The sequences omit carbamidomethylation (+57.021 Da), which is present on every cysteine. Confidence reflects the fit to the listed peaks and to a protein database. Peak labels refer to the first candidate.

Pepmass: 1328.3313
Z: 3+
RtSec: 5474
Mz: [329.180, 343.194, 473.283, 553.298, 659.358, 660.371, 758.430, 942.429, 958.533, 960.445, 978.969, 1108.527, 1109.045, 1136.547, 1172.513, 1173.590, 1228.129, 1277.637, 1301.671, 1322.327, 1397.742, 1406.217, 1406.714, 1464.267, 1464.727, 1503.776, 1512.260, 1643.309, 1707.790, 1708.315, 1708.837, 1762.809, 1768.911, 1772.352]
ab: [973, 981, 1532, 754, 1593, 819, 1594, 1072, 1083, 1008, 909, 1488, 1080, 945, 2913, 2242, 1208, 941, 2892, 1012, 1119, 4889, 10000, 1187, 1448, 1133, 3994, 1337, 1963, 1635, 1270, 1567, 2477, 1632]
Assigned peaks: y26++ isotope = 1406.714 | y26++ = 1406.217 | y28++ = 1512.260 | b11 = 1172.513 | y12 = 1301.671 | y16 = 1768.911 | y7 = 758.430 | y6 = 659.358 | y32-NH3++ = 1762.809 | y5 = 473.283 | y22++ = 1228.129 | y28-NH3++ = 1503.776 | y13-NH3 = 1397.742 | y9 = 958.533 | b9-H2O = 942.429 | p-H2O+++ = 1322.327 | b9 = 960.445 | b4 = 343.194 | int IQS = 329.180 | y23++ = 1277.637 | b19++ = 978.969 | b6-NH3 = 553.298
Call: IGTAVQECTPN[Deamidated]GVTVGKKDEEPEQIQSQTVVWAAGVR (confidence 90%)
PTMs: deamidation on N11
Theoretical neutral mass: 3981.9742 Da
Mass error: -0.5 ppm
Intensity explained: 73%
Cleavages seen: 12 of 36
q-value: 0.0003
Organism: Bacillus atrophaeus
Residues the ladder does not order: I1-A4, V5-T9, P10-N11, G12-T14, G16-D19, P22-I25, Q26-Q28, T29-V30, A33-R37

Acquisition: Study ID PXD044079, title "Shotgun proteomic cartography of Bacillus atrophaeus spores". Organism of origin: Bacillus atrophaeus ATCC 9372. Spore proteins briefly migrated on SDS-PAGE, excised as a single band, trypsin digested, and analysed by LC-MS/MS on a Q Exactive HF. The sample: strain: ATCC 9372; material: spores; extract: SDS-PAGE single band, trypsin digest. Enzyme: trypsin. Which instrument? Q Exactive HF.